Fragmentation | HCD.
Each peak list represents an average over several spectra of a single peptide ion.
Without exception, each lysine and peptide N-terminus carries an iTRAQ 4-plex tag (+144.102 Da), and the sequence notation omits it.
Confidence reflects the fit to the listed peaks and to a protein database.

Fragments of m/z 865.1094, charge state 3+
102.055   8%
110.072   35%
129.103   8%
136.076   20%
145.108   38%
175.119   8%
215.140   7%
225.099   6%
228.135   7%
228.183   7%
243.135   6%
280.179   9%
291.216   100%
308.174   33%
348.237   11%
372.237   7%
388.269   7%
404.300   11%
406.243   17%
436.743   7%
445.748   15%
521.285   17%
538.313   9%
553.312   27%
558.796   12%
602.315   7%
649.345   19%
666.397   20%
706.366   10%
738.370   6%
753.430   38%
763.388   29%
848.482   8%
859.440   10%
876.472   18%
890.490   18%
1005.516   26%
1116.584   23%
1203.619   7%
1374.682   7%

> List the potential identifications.
YVNQGGLELTGNSPEHSLFDK, secure

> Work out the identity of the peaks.
| m/z | ion |
|---|---|
| 102.055 | immonium E |
| 110.072 | immonium H |
| 136.076 | immonium Y |
| 145.108 | cleaved tag |
| 215.140 | int LT |
| 225.099 | int HS |
| 228.135 | int GGL |
| 243.135 | int LE |
| 280.179 | a1 |
| 291.216 | y1 |
| 308.174 | b1 |
| 406.243 | y2 |
| 436.743 | y6-H2O 2+ |
| 445.748 | y6 2+ |
| 521.285 | b3 |
| 553.312 | y3 |
| 558.796 | y8 2+ |
| 602.315 | y9 2+ |
| 649.345 | b4 |
| 666.397 | y4 |
| 706.366 | b5 |
| 738.370 | y12 2+ |
| 753.430 | y5 |
| 763.388 | b6 |
| 848.482 | a7 |
| 859.440 | y14 2+ |
| 876.472 | b7 |
| 890.490 | y6 |
| 1005.516 | b8 |
| 1116.584 | y8 |
| 1203.619 | y9 |
| 1374.682 | y11 |

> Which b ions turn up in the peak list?
b1, b3, b4, b5, b6, b7 and b8.

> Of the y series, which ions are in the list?
y1, y2, y3, y4, y5, y6, y8, y9, y11, y12 and y14.

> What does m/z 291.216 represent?
Peak at m/z 291.216, assigned y1: the last residue (K), charge 1+.